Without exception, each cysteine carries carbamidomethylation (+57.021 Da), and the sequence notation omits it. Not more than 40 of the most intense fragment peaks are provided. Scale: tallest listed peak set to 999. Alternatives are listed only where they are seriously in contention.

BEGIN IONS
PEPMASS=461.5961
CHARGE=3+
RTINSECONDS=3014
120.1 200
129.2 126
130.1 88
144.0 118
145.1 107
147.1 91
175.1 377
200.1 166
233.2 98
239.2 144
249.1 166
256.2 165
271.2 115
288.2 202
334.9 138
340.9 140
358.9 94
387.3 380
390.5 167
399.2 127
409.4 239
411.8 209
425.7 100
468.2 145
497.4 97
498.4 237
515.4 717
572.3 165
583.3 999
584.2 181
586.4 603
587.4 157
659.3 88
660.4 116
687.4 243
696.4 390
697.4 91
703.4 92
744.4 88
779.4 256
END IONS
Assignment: VRPDDLTAQVIR
Conf.: 99%
Other candidates: none in contention
Mods: none
Calculated monoisotopic mass: 1381.7678 Da
Mass error: -0.9 ppm
Backbone bonds with an ion: 8 of 11
Matched peaks: {"y1 +R": 175.1, "y2 +I": 288.2, "y3 +V": 387.3, "y4 +Q": 515.4, "y5 +A": 586.4, "y6 +T": 687.4, "b2 +VR": 256.2, "b5 +PDD": 583.3, "b6 +L": 696.4, "b7(2+) +T": 399.2, "y2-NH3": 271.2, "y4-H2O": 497.4, "y4-NH3": 498.4, "b2-NH3": 239.2, "b7-H2O": 779.4, "b5 13C": 584.2, "y5 13C": 587.4, "b6 13C": 697.4}

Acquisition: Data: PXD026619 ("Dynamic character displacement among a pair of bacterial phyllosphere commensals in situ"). Species in the dataset: Rhizobium sp. Leaf68 and Sphingomonas sp. Leaf257. The enzyme used for digestion was trypsin. MS/MS on Orbitrap Fusion, fragmentation by HCD. Fragments were measured at unit resolution, so match them within 0.5 m/z.